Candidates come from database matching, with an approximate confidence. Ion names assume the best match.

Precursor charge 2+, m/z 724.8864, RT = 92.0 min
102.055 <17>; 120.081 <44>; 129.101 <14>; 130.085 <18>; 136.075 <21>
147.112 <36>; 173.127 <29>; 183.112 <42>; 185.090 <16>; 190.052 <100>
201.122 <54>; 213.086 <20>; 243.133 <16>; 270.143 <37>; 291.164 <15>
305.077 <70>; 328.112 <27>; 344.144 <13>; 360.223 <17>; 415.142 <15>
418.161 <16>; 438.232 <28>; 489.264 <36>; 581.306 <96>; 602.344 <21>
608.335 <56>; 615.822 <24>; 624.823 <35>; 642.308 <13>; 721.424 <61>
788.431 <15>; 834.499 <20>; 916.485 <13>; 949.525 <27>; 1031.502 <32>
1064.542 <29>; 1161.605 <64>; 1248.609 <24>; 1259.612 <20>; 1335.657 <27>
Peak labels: 120.08 immonium F | 129.10 y1-H2O | 130.09 y1-NH3 | 147.11 y1 | 173.13 a2 | 183.11 b2-H2O | 185.09 internal SP | 201.12 b2 | 213.09 internal PD | 270.14 b3-H2O | 291.16 y3 | 328.11 internal PDD | 344.14 internal DDI | 415.14 internal SPDD | 438.23 y4 | 581.31 y11 2+ | 608.34 y6 | 615.82 y12-H2O 2+ | 624.82 y12 2+ | 721.42 y7 | 834.50 y8 | 949.53 y9 | 1064.54 y10 | 1161.61 y11 | 1335.66 y13
Leading candidate: ISSPDDILGLFGSK
Certainty: 0.99
Alternatives: none
Modified residues: none
Formula: C65H105N15O22
Error: +1.6 ppm
Explained intensity: 66%
Bonds covered: 11 of 13
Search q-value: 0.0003
Protein: ARID domain-containing protein (AXG93_3817s1340, A0A176W1Z8)

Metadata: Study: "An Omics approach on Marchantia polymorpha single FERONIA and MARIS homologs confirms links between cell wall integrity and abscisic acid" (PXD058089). Source species: Marchantia polymorpha. Sample conditions: run type: fraction series; material: thallus with rhizoids; pooled conditions: Tak-1, Tak-2, Mpfer-1, Mpmri-1; extract: strong cation exchange fractionation; fraction: SCX fraction 5. The digestion used trypsin. Acquired on Q Exactive Plus with HCD.